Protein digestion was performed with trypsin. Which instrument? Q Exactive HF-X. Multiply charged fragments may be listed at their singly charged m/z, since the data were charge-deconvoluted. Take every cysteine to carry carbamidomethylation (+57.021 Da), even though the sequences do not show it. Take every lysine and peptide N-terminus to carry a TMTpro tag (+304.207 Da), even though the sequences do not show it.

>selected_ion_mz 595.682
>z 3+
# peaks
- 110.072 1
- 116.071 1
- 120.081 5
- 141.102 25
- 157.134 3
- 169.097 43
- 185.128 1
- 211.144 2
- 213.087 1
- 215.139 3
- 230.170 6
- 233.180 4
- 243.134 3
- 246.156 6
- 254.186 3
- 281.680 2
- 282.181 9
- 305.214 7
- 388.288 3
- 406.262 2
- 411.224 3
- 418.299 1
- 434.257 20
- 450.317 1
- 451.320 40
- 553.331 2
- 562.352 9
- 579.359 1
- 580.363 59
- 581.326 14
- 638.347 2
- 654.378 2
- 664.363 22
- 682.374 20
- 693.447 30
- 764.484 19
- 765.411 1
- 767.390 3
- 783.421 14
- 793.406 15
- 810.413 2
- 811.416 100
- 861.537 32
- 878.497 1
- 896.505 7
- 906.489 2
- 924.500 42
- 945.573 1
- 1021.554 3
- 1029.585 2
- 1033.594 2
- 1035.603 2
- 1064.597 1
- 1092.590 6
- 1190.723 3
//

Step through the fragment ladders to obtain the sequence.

Precursor (3+) at m/z 595.682: neutral mass 1784.024 Da.

From the C-terminus, the y series, with water plus one proton (19.018) as its origin:
y1 451.320: +432.302 = K(+304.21)
y2 580.363: +129.043 = E
y3 693.447: +113.084 = L/I
y4 764.484: +71.037 = A
y5 861.537: +97.053 = P
From the end of the y ladder to the whole peptide (MH+): 923.49 = a gap of unknown composition

b ladder (N-terminus first), start = proton (1.007):
b1 434.257: +433.250 = E with the terminal +304.21
b2 581.326: +147.069 = F
b3 682.374: +101.048 = T
b4 811.416: +129.042 = E
b5 924.500: +113.084 = L/I
b6 1021.554: +97.054 = P
b7 1092.590: +71.036 = A
Taking water and the last b ion from MH+ leaves 674.43 = a gap of unknown composition

The peptide that matches is EFTELPAIEK, with a calculated mass of 1784.022 Da. Telling L from I takes more than these masses.

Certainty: secure, 99%
Peak labels:
  120.08 imm F
  141.10 PA-CO internal
  157.13 AI-CO internal
  169.10 PA internal
  185.13 AI internal
  211.14 LP internal
  215.14 EL-CO internal
  243.13 EL internal
  281.68 y2-H2O²⁺
  282.18 LPA internal
  305.21 whole tag
  406.26 a1
  411.22 ELPA internal
  434.26 b1
  451.32 y1
  553.33 a2
  562.35 y2-H2O
  580.36 y2
  581.33 b2
  654.38 a3
  664.36 b3-H2O
  682.37 b3
  693.45 y3
  764.48 y4
  783.42 a4
  793.41 b4-H2O
  811.42 b4
  861.54 y5
  896.51 a5
  906.49 b5-H2O
  924.50 b5
  1021.55 b6
  1064.60 a7
  1092.59 b7